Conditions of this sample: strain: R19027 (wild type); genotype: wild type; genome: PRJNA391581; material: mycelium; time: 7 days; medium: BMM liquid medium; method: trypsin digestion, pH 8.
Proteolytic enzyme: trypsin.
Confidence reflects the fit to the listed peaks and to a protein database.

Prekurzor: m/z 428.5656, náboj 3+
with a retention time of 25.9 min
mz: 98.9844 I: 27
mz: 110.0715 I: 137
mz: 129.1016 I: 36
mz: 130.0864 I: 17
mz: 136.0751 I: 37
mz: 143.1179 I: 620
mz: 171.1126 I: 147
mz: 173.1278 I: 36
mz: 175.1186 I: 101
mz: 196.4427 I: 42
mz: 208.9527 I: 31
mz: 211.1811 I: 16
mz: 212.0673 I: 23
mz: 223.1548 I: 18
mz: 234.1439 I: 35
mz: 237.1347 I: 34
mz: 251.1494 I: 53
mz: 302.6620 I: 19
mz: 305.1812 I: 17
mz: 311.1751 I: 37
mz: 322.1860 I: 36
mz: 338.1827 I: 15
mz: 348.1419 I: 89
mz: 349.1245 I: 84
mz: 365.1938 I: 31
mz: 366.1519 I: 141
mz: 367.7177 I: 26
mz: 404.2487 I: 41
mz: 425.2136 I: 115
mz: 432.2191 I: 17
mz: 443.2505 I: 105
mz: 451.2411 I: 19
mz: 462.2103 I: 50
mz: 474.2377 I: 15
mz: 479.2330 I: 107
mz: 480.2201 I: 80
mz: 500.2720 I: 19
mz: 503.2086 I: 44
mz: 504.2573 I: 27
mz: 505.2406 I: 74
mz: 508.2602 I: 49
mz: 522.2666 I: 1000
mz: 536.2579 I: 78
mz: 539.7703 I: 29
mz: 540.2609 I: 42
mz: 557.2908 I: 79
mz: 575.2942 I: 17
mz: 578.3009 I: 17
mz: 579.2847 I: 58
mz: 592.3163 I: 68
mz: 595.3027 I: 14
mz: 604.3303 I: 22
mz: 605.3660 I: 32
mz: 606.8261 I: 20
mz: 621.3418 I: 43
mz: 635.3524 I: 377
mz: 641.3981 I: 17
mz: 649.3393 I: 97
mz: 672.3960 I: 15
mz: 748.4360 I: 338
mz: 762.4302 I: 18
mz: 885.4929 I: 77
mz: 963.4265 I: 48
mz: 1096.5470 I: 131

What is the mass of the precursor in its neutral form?
1282.675 Da [(m/z − 1.00728) × 3].

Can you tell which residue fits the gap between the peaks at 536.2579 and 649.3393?
The gap amounts to 113.0814; the matching residue is leucine or isoleucine (L/I) at residue mass 113.0841.

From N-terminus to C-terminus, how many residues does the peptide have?
It contains 11 residues.

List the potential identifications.
1) AVNNHLLPSYR [99%]

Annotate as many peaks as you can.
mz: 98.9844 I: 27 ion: unassigned
mz: 110.0715 I: 137 ion: imm. H
mz: 129.1016 I: 36 ion: unassigned
mz: 130.0864 I: 17 ion: unassigned
mz: 136.0751 I: 37 ion: imm. Y
mz: 143.1179 I: 620 ion: a2
mz: 171.1126 I: 147 ion: b2
mz: 173.1278 I: 36 ion: unassigned
mz: 175.1186 I: 101 ion: y1
mz: 196.4427 I: 42 ion: unassigned
mz: 208.9527 I: 31 ion: unassigned
mz: 211.1811 I: 16 ion: unassigned
mz: 212.0673 I: 23 ion: unassigned
mz: 223.1548 I: 18 ion: HL-CO internal
mz: 234.1439 I: 35 ion: unassigned
mz: 237.1347 I: 34 ion: unassigned
mz: 251.1494 I: 53 ion: HL internal
mz: 302.6620 I: 19 ion: unassigned
mz: 305.1812 I: 17 ion: unassigned
mz: 311.1751 I: 37 ion: unassigned
mz: 322.1860 I: 36 ion: unassigned
mz: 338.1827 I: 15 ion: y2
mz: 348.1419 I: 89 ion: unassigned
mz: 349.1245 I: 84 ion: unassigned
mz: 365.1938 I: 31 ion: NHL internal
mz: 366.1519 I: 141 ion: NNH internal
mz: 367.7177 I: 26 ion: unassigned
mz: 404.2487 I: 41 ion: unassigned
mz: 425.2136 I: 115 ion: y3
mz: 432.2191 I: 17 ion: unassigned
mz: 443.2505 I: 105 ion: y7++
mz: 451.2411 I: 19 ion: unassigned
mz: 462.2103 I: 50 ion: unassigned
mz: 474.2377 I: 15 ion: unassigned
mz: 479.2330 I: 107 ion: NNHL internal
mz: 480.2201 I: 80 ion: unassigned
mz: 500.2720 I: 19 ion: y8++
mz: 503.2086 I: 44 ion: unassigned
mz: 504.2573 I: 27 ion: y4-H2O
mz: 505.2406 I: 74 ion: y4-NH3
mz: 508.2602 I: 49 ion: a5
mz: 522.2666 I: 1000 ion: y4
mz: 536.2579 I: 78 ion: b5
mz: 539.7703 I: 29 ion: unassigned
mz: 540.2609 I: 42 ion: unassigned
mz: 557.2908 I: 79 ion: y9++
mz: 575.2942 I: 17 ion: unassigned
mz: 578.3009 I: 17 ion: unassigned
mz: 579.2847 I: 58 ion: unassigned
mz: 592.3163 I: 68 ion: unassigned
mz: 595.3027 I: 14 ion: unassigned
mz: 604.3303 I: 22 ion: unassigned
mz: 605.3660 I: 32 ion: unassigned
mz: 606.8261 I: 20 ion: y10++
mz: 621.3418 I: 43 ion: a6
mz: 635.3524 I: 377 ion: y5
mz: 641.3981 I: 17 ion: unassigned
mz: 649.3393 I: 97 ion: b6
mz: 672.3960 I: 15 ion: unassigned
mz: 748.4360 I: 338 ion: y6
mz: 762.4302 I: 18 ion: b7
mz: 885.4929 I: 77 ion: y7
mz: 963.4265 I: 48 ion: unassigned
mz: 1096.5470 I: 131 ion: y9-NH3

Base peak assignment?
Identity of m/z 522.2666: y4 - the last 4 residues (PSYR), charge 1+.

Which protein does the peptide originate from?
Ribose-5-phosphate isomerase (SMACR_12866, A0A8S8ZPQ9), residues 130 to 140.

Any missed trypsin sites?
No missed sites.

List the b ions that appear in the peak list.
b2, b5, b6 and b7.